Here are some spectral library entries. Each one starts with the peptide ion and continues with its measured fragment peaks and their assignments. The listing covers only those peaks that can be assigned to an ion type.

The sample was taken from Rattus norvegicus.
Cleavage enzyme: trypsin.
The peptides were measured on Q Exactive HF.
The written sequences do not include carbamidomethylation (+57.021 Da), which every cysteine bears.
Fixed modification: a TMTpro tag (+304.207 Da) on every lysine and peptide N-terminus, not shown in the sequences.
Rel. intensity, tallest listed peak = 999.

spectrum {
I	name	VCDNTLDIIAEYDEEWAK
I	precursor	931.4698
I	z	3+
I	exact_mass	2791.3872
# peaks
[136.076]=51 "immonium Y"
[159.092]=65 "immonium W"
[185.128]=23 "internal IA"
[201.087]=42 "internal AE"
[201.123]=21 "internal LD-28"
[229.118]=23 "internal LD"
[245.077]=38 "internal DE"
[259.092]=26 "internal EE"
[279.097]=37 "internal YD"
[305.214]=35 "intact tag"
[314.171]=25 "internal IAE"
[330.166]=35 "internal TLD"
[342.202]=16 "internal LDI"
[374.119]=34 "internal DEE"
[390.129]=27 "internal EYD-18"
[404.283]=97 "b1"
[408.140]=39 "internal EYD"
[451.320]=403 "y1"
[479.178]=22 "internal AEYD"
[522.357]=450 "y2"
[537.183]=28 "internal EYDE"
[564.313]=48 "b2"
[679.340]=89 "b3"
[691.410]=16 "y3-17"
[708.436]=326 "y3"
[793.383]=146 "b4"
[819.468]=23 "y4-18"
[837.479]=113 "y4"
[866.435]=38 "a5"
[876.420]=156 "b5-18"
[894.431]=429 "b5"
[948.511]=27 "y5-18"
[966.521]=78 "y5"
[979.520]=19 "a6"
[989.504]=98 "b6-18"
[1007.515]=180 "b6"
[1081.549]=111 "y6"
[1105.517]=274 "b7-17"
[1122.542]=999 "b7"
[1207.631]=28 "a8"
[1217.609]=19 "b8-18"
[1235.626]=480 "b8"
[1244.612]=83 "y7"
[1330.694]=21 "b9-18"
[1348.710]=231 "b9"
[1373.654]=43 "y8"
[1419.748]=96 "b10"
[1444.692]=60 "y9"
[1548.791]=50 "b11"
}
Conf.: almost certain

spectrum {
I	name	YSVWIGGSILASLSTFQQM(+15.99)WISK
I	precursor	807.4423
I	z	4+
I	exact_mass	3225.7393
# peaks
[120.081]=202 "immonium F"
[136.076]=61 "immonium Y"
[159.092]=314 "immonium W"
[173.128]=38 "internal SI-28"
[201.123]=40 "internal SI"
[257.124]=38 "internal QQ"
[276.101]=31 "internal QM(+15.99)"
[276.134]=46 "internal FQ"
[305.214]=40 "intact tag"
[315.166]=32 "internal IGGS"
[451.320]=253 "y1"
[468.280]=58 "b1"
[538.352]=952 "y2"
[626.384]=32 "a3"
[636.368]=54 "b3-18"
[651.436]=363 "y3"
[654.378]=478 "b3"
[812.466]=52 "a4"
[837.515]=314 "y4"
[840.458]=999 "b4"
[920.552]=97 "y5-64"
[953.542]=513 "b5"
[984.551]=124 "y5"
[1010.562]=226 "b6"
[1048.613]=54 "y6-64"
[1067.585]=203 "b7"
[1094.598]=43 "y6-18"
[1112.609]=74 "y6"
[1126.621]=65 "a8"
[1136.606]=657 "b8-18"
[1154.617]=316 "b8"
[1222.649]=34 "y7-18"
[1240.667]=49 "y7"
[1249.690]=266 "b9-18"
[1267.703]=107 "b9"
[1380.787]=81 "b10"
[1451.824]=41 "b11"
}
Conf.: almost certain

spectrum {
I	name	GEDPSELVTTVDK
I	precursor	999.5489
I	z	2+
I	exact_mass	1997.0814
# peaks
[305.214]=110 "intact tag"
[362.236]=52 "b1"
[451.320]=373 "y1"
[491.279]=93 "b2"
[526.288]=30 "internal PSELV"
[566.347]=208 "y2"
[606.305]=999 "b3"
[665.415]=106 "y3"
[749.437]=81 "y4-17"
[766.463]=173 "y4"
[790.390]=51 "b5"
[867.511]=331 "y5"
[891.438]=34 "a6"
[919.433]=230 "b6"
[966.580]=130 "y6"
[1004.524]=39 "a7"
[1032.517]=259 "b7"
[1079.663]=100 "y7"
[1131.586]=267 "b8"
[1208.703]=37 "y8"
[1214.628]=49 "b9-18"
[1232.639]=142 "b9"
[1315.676]=64 "b10-18"
[1333.682]=49 "b10"
[1374.781]=36 "y10-18"
[1392.791]=547 "y10"
[1414.740]=71 "b11-18"
[1432.748]=33 "b11"
[1507.820]=38 "y11"
[1547.777]=159 "b12"
}
Conf.: almost certain

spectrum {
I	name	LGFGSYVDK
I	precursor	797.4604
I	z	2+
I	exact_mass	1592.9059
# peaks
[120.081]=46 "immonium F"
[305.214]=470 "intact tag"
[390.303]=345 "a1"
[418.298]=791 "b1"
[451.320]=999 "y1"
[475.320]=358 "b2"
[566.347]=523 "y2"
[594.393]=225 "a3"
[622.388]=359 "b3"
[665.415]=359 "y3"
[679.410]=226 "b4"
[738.446]=100 "a5"
[748.431]=67 "b5-18"
[766.441]=389 "b5"
[828.478]=262 "y4"
[897.499]=97 "y5-18"
[901.510]=209 "a6"
[911.493]=66 "b6-18"
[915.510]=95 "y5"
[916.513]=98 "y5 M+1"
[929.504]=207 "b6"
[972.532]=217 "y6"
[1000.578]=72 "a7"
[1028.574]=448 "b7"
[1119.600]=190 "y7"
[1143.600]=851 "b8"
[1176.622]=791 "y8"
}
Conf.: almost certain

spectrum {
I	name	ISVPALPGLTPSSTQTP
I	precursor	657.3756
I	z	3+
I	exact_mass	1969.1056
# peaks
[116.071]=580 "y1"
[141.102]=41 "internal PA-28"
[155.081]=173 "internal PG"
[169.097]=89 "internal PA"
[185.092]=45 "internal PS"
[199.108]=46 "y2-18"
[212.103]=37 "internal TQ-18"
[217.118]=158 "y2"
[230.113]=58 "internal TQ"
[268.166]=140 "internal VPA"
[282.181]=29 "internal PAL"
[305.214]=32 "intact tag"
[327.166]=28 "y3-18"
[369.213]=127 "internal PGLT"
[373.172]=34 "internal TPSS"
[390.303]=47 "a1"
[418.298]=216 "b1"
[487.320]=67 "b2-18"
[501.230]=82 "internal PSSTQ"
[505.330]=277 "b2"
[553.298]=39 "internal PGLTPS"
[576.404]=116 "a3"
[586.388]=212 "b3-18"
[602.278]=95 "y6-18"
[604.399]=953 "b3"
[699.331]=85 "y7-18"
[701.452]=120 "b4"
[717.342]=35 "y7"
[744.494]=98 "a5"
[772.489]=999 "b5"
[857.578]=120 "a6"
[885.572]=588 "b6"
[970.485]=66 "y10-18"
[1039.647]=43 "b8"
[1067.536]=49 "y11-18"
[1085.546]=39 "y11"
[1253.779]=33 "b10"
}
Conf.: almost certain